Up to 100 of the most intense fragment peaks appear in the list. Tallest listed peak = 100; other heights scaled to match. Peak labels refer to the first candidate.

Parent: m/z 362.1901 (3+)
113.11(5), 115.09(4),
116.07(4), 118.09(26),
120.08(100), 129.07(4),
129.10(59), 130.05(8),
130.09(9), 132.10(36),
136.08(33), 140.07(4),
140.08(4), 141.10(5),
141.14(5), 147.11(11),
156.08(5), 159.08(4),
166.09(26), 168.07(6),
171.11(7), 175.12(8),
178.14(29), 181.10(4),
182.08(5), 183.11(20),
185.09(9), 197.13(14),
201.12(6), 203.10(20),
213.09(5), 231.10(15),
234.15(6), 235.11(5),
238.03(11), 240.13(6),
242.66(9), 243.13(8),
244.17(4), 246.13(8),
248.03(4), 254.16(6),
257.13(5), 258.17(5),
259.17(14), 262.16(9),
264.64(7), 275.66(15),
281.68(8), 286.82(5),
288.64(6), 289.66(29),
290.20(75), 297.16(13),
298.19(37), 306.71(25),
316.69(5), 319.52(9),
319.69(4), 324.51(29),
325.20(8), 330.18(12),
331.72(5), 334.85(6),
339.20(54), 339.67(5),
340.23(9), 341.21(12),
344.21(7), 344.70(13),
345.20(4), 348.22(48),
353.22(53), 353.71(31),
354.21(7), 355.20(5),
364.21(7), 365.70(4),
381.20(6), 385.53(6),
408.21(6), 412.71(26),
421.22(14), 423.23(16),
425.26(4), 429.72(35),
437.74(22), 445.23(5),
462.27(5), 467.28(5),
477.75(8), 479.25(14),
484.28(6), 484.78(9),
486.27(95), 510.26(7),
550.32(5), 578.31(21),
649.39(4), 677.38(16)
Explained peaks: [(132.10, "y1"), (408.21, "b3"), (479.25, "b4"), (240.13, "b4²⁺"), (578.31, "b5"), (289.66, "b5²⁺"), (677.38, "b6"), (339.20, "b6²⁺"), (412.71, "b7²⁺"), (243.13, "y2-H2O"), (550.32, "a5"), (649.39, "a6")]
Peptide matches:
1. NRHAVVM(ox)EL 90%
Modifications: oxidation on M7; Molecular formula: C45H77N15O14S; Theoretical neutral mass: 1083.5495 Da; Share of listed intensity explained: 15%; Backbone bonds with an ion: 6 of 8; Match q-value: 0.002; From protein: Serine/threonine-protein kinase RIO2 (RIOK2, Q9BVS4); Taxon: Homo sapiens; Order not shown by the fragments: N1-H3

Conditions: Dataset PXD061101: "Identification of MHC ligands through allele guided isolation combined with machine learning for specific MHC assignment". Taxon: Homo sapiens. Recorded for this sample: strain: LP-1; material: cell line MHC class I immunopeptides; extract: 20% acetonitrile C18 elution. No digest: the peptides were measured without adding a protease. Instrument: Q Exactive (fragmentation by HCD).